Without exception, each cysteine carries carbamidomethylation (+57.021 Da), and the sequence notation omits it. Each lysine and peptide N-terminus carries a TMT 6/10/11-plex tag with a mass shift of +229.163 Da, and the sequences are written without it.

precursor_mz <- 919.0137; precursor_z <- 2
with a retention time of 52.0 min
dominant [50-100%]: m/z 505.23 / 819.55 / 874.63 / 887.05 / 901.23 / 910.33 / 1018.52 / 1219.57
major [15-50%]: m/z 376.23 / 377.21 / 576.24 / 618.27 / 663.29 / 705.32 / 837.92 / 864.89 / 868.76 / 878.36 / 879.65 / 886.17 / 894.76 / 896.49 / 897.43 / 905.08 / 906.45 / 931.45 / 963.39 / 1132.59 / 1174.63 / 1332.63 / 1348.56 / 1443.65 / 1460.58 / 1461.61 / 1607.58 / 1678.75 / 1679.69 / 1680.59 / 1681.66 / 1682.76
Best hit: FQLSNSGPNSSLK [near certain]
PTMs: only the fixed ones; Intensity explained: 58%; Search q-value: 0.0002; Measured neutral mass: 1836.013 Da; Residues the ladder does not order: P8-N9
Peak annotations:
1219.57  y10
910.33  precursor-H2O(2+)
819.55  b5
505.23  b2
874.63  y6
1018.52  y8
1461.61  b12
1332.63  y11
618.27  b3
931.45  y7
1132.59  y9
376.23  y1
705.32  b4
963.39  b7
906.45  b6
1174.63  b9
1443.65  b12-H2O
663.29  y4
1460.58  y12
1348.56  b11
576.24  y3

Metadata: organism=Sus scrofa domesticus. Sample details: material: lung tissue; tmt mix: control and hydrogen sulfide inhalation lung samples; fraction: fraction 4. Proteolysis was carried out with trypsin. Data were collected with CID fragmentation on Orbitrap Fusion Lumos. Fragment masses are of low resolution, good to about 0.5 m/z.